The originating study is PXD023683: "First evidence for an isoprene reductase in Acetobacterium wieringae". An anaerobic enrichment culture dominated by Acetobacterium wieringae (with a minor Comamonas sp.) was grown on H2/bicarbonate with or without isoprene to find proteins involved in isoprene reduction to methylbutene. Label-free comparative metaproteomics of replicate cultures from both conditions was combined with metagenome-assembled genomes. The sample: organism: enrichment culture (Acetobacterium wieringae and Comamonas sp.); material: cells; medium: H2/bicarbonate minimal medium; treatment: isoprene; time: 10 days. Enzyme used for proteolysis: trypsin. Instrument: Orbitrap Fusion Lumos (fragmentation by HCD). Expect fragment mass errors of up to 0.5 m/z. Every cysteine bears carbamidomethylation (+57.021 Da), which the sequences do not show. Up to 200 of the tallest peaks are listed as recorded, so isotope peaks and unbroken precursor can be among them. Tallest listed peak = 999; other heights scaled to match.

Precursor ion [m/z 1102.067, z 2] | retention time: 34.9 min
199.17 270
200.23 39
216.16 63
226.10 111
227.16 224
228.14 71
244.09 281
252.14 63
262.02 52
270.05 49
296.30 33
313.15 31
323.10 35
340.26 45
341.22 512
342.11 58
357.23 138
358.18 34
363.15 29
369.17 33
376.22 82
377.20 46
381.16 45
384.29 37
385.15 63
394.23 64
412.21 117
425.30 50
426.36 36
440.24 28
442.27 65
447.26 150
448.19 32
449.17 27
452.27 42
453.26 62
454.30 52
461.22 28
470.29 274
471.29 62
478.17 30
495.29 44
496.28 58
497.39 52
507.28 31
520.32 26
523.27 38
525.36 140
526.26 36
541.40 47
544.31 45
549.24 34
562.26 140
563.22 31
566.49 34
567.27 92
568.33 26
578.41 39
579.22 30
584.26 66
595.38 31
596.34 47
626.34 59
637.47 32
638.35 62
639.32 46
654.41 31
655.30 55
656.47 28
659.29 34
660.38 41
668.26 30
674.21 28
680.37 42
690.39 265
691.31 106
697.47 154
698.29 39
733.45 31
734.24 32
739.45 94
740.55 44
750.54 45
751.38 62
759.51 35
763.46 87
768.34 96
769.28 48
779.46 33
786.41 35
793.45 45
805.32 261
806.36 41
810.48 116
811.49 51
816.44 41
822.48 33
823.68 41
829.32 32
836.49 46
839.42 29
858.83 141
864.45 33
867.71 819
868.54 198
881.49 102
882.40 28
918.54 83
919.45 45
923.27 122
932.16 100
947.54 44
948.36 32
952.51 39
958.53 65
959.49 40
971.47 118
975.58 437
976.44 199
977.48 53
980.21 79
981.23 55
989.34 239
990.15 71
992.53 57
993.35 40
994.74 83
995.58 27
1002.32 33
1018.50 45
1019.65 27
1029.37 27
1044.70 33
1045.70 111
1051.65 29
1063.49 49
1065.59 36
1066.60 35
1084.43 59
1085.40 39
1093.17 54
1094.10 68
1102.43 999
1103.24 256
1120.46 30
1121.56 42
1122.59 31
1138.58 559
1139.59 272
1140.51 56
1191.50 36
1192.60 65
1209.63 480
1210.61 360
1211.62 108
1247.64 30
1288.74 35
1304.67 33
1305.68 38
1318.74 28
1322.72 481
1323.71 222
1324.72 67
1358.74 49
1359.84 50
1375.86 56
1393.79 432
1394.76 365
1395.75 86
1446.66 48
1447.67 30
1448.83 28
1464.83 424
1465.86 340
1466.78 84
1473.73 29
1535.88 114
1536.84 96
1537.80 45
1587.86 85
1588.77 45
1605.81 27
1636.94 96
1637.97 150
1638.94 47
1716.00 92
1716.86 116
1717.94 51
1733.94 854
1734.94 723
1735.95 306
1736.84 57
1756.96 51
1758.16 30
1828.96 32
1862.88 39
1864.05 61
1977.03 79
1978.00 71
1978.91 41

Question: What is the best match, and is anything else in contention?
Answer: IINEPTAAALAYGLDKDANDK
Estimated probability: 99%
Alternatives: nothing close

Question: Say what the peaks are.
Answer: 376.22 = y3, 447.26 = y4, 562.26 = y5, 690.39 = y6, 805.32 = y7, 918.54 = y8, 975.58 = y9, 1138.58 = y10, 1209.63 = y11, 1322.72 = y12, 1393.79 = y13, 697.47 = y13++, 1464.83 = y14, 1535.88 = y15, 768.34 = y15++, 1636.94 = y16, 1733.94 = y17, 867.71 = y17++, 1862.88 = y18, 932.16 = y18++, 1977.03 = y19, 989.34 = y19++, 1045.70 = y20++, 227.16 = b2, 341.22 = b3, 470.29 = b4, 567.27 = b5, 739.45 = b7, 810.48 = b8, 881.49 = b9, 994.74 = b10, 1065.59 = b11, 1756.96 = b17, 544.31 = y5-H2O, 958.53 = y9-NH3, 1121.56 = y10-NH3, 1192.60 = y11-NH3, 1304.67 = y12-H2O, 1305.68 = y12-NH3, 1716.00 = y17-H2O, 1716.86 = y17-NH3, 980.21 = y19-H2O++, 452.27 = b4-H2O, 453.26 = b4-NH3, 793.45 = b8-NH3, 864.45 = b9-NH3, 199.17 = a2, 442.27 = a4, 448.19 = y4 iso1, 471.29 = b4 iso1, 563.22 = y5 iso1, 568.33 = b5 iso1, 691.31 = y6 iso1, 740.55 = b7 iso1, 806.36 = y7 iso1, 811.49 = b8 iso1, 882.40 = b9 iso1, 919.45 = y8 iso1, 959.49 = y9-NH3 iso1, 976.44 = y9 iso1, 995.58 = b10 iso1, 1122.59 = y10-NH3 iso1, 1139.59 = y10 iso1, 1210.61 = y11 iso1, 1323.71 = y12 iso1, 1394.76 = y13 iso1, 1465.86 = y14 iso1, 1536.84 = y15 iso1, 1717.94 = y17-NH3 iso1, 1734.94 = y17 iso1, 1758.16 = b17 iso1, 1978.00 = y19 iso1